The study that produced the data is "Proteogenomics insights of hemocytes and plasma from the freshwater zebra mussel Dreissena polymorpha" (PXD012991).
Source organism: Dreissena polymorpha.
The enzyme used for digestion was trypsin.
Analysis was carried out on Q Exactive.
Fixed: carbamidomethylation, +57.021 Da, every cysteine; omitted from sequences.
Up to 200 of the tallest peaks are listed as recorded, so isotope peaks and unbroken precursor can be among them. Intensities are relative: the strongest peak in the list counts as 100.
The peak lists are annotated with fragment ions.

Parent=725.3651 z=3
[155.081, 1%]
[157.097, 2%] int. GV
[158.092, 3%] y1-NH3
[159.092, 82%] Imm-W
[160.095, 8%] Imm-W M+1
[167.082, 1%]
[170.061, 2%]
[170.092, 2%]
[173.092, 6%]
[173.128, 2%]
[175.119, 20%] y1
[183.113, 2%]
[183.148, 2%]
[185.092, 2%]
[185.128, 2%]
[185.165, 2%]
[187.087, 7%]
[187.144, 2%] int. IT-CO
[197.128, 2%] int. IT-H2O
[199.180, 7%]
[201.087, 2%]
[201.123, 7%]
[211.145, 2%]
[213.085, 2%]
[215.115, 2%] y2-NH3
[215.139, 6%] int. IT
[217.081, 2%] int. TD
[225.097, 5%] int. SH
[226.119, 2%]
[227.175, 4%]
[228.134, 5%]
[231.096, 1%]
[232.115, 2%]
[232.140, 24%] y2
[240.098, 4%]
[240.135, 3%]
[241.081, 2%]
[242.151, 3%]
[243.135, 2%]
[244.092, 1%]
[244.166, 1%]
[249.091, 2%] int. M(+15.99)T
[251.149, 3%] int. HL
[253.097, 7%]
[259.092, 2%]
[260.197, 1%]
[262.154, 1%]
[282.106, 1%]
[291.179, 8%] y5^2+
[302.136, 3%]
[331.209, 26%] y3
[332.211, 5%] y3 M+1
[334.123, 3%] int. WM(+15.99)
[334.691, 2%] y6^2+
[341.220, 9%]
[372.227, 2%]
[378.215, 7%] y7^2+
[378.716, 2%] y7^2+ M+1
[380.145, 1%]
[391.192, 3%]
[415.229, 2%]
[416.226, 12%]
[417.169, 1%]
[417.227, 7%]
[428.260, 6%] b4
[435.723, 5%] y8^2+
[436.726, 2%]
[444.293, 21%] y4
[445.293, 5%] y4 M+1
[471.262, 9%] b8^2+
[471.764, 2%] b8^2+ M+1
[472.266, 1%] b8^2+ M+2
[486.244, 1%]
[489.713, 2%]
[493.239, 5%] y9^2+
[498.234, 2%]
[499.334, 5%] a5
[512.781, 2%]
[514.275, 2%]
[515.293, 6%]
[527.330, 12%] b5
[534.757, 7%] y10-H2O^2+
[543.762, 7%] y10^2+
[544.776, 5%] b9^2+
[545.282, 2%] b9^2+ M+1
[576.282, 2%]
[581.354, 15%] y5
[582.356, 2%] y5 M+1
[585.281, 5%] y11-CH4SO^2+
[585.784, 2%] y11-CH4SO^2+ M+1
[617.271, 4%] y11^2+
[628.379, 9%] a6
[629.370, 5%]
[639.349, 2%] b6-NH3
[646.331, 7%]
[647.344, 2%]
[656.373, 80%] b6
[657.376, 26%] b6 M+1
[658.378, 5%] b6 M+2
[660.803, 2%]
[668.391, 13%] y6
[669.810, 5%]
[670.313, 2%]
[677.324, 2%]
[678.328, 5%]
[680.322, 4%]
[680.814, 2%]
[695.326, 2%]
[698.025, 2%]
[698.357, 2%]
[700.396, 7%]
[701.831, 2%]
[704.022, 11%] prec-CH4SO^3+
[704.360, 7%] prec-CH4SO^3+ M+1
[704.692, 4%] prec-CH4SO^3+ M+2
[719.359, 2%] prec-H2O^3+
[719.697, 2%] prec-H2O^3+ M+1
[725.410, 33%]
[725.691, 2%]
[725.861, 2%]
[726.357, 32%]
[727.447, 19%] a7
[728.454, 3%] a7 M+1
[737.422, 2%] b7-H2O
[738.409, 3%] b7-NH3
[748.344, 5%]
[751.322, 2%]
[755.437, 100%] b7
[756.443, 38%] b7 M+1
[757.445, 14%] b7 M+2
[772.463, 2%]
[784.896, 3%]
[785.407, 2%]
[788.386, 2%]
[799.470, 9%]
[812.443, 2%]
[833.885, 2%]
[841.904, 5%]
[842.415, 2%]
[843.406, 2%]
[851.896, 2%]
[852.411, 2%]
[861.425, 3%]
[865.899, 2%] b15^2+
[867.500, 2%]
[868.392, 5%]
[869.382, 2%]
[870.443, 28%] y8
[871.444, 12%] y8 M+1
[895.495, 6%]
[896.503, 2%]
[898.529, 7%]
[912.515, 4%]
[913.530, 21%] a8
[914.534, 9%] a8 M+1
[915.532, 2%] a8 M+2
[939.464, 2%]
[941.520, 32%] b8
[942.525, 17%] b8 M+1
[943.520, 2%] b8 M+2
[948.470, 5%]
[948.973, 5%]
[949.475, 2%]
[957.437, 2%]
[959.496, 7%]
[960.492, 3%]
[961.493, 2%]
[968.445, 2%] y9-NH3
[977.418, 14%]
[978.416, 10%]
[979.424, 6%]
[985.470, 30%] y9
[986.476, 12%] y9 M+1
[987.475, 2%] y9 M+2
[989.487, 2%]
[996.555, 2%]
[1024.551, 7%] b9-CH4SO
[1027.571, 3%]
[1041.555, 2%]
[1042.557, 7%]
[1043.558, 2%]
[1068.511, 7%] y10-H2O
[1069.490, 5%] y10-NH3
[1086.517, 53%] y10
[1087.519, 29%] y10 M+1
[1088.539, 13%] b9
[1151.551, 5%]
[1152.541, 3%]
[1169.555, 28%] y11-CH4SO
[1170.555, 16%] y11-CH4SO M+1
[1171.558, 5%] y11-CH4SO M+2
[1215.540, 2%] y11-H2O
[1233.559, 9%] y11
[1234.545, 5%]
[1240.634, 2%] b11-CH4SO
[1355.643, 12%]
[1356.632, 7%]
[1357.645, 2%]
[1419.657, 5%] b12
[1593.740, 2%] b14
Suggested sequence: RITGVEVWM(+15.99)TDDSSHLVGR
Match confidence: secure, 99%
Elemental formula: C92H148N28O31S
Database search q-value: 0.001
Protein: Jacalin-type lectin domain-containing protein (DPMN_032081, A0A9D4M163)
Precursor neutral mass: 2173.073 Da
Specificity: one end was not made by the enzyme
Stretches of unproven order: R1-G4